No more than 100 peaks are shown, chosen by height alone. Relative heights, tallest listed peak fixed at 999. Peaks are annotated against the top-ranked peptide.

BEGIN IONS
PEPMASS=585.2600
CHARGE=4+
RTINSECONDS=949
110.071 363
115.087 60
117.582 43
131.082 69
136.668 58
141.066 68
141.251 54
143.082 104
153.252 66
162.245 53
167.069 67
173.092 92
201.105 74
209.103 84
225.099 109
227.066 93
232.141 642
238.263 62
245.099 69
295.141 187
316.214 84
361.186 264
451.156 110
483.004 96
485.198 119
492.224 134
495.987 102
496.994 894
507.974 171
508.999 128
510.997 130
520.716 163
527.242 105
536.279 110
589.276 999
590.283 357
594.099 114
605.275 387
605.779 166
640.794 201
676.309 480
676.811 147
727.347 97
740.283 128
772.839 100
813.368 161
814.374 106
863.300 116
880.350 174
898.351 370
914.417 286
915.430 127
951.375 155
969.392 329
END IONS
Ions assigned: 232.141 y2; 361.186 y3; 492.224 y4; 589.276 y5; 295.141 y5^2+; 813.368 y7; 914.417 y8; 605.275 y11^2+; 640.794 y12^2+; 676.309 y13^2+; 227.066 b2-H2O; 451.156 b4-H2O; 740.283 b7-H2O; 898.351 b9-H2O; 969.392 b10-H2O; 485.198 b10-H2O^2+; 520.716 b11-H2O^2+; 115.087 int AA-CO; 143.082 int AA; 173.092 int TA; 209.103 int AH; 225.099 int SH; 110.071 Imm-H; 590.283 y5 isotope; 605.779 y11^2+ isotope; 676.811 y13^2+ isotope; 814.374 y7 isotope
Peptide call: EDSHSTTGTAAASAHTSHPMQ[+0.9840]GR
Estimated probability: 0.90
Close rivals: -
PTMs: deamidation on Q21
Molecular formula: C92H144N32O38S
Theoretical neutral mass: 2337.0040 Da
Error: +2.9 ppm
Matched intensity: 66%
Bonds covered: 9 of 22
Organism: Homo sapiens
Neutral mass: 2337.011 Da

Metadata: This sample is of Homo sapiens origin. Proteins were cut into peptides with trypsin. Precursor fragmentation: HCD.